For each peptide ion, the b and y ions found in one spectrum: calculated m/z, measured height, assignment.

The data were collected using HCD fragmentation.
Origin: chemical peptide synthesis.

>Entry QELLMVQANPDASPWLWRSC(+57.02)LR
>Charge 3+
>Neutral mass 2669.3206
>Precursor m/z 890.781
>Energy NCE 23
    m/z (Th)          int        label
     978.979        10000        y16++
    1028.513         8984        y17++
    1094.033         8423        y18++
     914.949         4697        y15++
     879.431         4529        y14++
    1150.575         4517        y19++
     822.409         2913        y13++
    1207.117         2832        y20++
    1360.694         2651          y10
     680.851         2472        y10++
     371.193         2350           b3
     258.108         1807           b2
     484.277         1569           b4
     716.369         1312        y11++
     714.385         1085           b6
     615.317         1031           b5
     842.444         1024           b7

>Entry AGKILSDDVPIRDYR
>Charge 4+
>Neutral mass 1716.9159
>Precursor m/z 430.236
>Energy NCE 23
    m/z (Th)          int        label
     410.227        10000         y6++
     549.634         4346       y14+++
     338.182         3811           y2
     618.304         3623        y10++
     574.788         3613         y9++
     517.275         3496         y8++
     459.761         2957         y7++
     800.415         1731           b8
     731.388         1153        y12++
     370.245         1131           b4
     483.329         1030           b5
     674.846          957        y11++
     530.626          754       y13+++
     400.711          729         b8++
     273.821          710        y6+++
     609.310          620           y4
     343.198          520         b7++
     412.539          455       y10+++
     285.684          433         b6++
     257.161          273           b3
     570.361          265           b6
     129.066          249           b2
     242.168          172         b5++
     383.528          152        y9+++
     722.394          152           y5
     361.701          146         y5++
     685.388          131           b7
     175.119          106           y1
     306.843           82        y7+++
     450.245           73         b9++

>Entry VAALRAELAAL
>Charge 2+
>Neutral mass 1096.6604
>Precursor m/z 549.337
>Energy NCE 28
    m/z (Th)          int        label
     895.536        10000           b9
     203.139         5874           y2
     966.573         5674          b10
     824.499         3721           b8
     448.272         3701         b9++
     132.102         3672           y1
     412.753         2717         b8++
     927.562         2175           y9
     711.415         1783           b7
     171.113         1757           b2
     483.790         1008        b10++
     274.176          663           y3
     998.599          663          y10
     242.150          508           b3
     856.525          480           y8
     356.211          461         b7++
     743.441          390           y7
     511.335          373           b5
     387.260          232           y4
     582.372          223           b6
     355.234           89           b4
     464.285           49         y9++
     516.303           41           y5

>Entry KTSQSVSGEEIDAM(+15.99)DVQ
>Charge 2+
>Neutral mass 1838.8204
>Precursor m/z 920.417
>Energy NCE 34
    m/z (Th)          int        label
     147.076        10000           y1
    1033.480         6626          b10
     631.341         4717           b6
    1146.564         4290          b11
    1261.591         4189          b12
     904.437         3345           b9
     246.145         3193           y2
     718.373         2240           b7
    1332.628         1796          b13
     532.273         1187           b5
     445.241         1183           b4
     517.243         1027        b10++
    1594.690          932          b15
     775.394          868           b8
     508.207          762           y4
     230.150          745           b2
     317.182          653           b3
     666.818          512        b13++
     361.172          412           y3
     573.786          389        b11++
    1479.663          373          b14
     452.722          320         b9++
    1693.759          270          b16
     579.244          181           y5
     740.335          172        b14++

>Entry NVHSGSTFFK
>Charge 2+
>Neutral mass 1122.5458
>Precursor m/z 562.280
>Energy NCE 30
    m/z (Th)          int        label
     455.725        10000         y8++
     773.383         6626           y7
     910.442         5361           y8
     147.113         3225           y1
     686.351         2251           y6
     351.178         2231           b3
     294.181         2174           y2
     505.259         1184         y9++
     438.210          963           b4
     830.379          893           b8
     214.119          880           b2
     977.448          743           b9
     441.250          368           y3
     683.311          338           b7
     582.263          328           b6
     629.329          190           y5

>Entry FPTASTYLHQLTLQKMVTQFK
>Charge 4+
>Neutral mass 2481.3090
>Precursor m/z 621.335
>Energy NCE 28
    m/z (Th)          int        label
     620.994        10000       b16+++
     746.737         9033       y19+++
     753.396         4773           y6
     801.445         4739        y13++
     779.087         4707       y20+++
     689.375         4380       y17+++
     713.054         4224       y18+++
     245.128         3782           b2
     737.390         3540        b13++
     147.113         3374           y1
     622.356         3274           y5
     612.344         3240        y10++
     732.916         3018        y12++
     534.633         2388       y13+++
     881.491         2161           y7
     523.287         2140           y4
     680.848         1086        b12++
    1033.559         1042        y17++
     294.181          961           y2
     441.249          903         y7++

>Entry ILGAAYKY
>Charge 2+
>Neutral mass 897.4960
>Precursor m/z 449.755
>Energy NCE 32
    m/z (Th)          int        label
     672.335        10000           y6
     310.176         8970           y2
     227.175         3606           b2
     785.419         3171           y7
     182.081         3120           y1
     473.239         2996           y3
     544.277         1509           y4
     284.197         1321           b3
     615.314          814           y5
     589.334          121           b6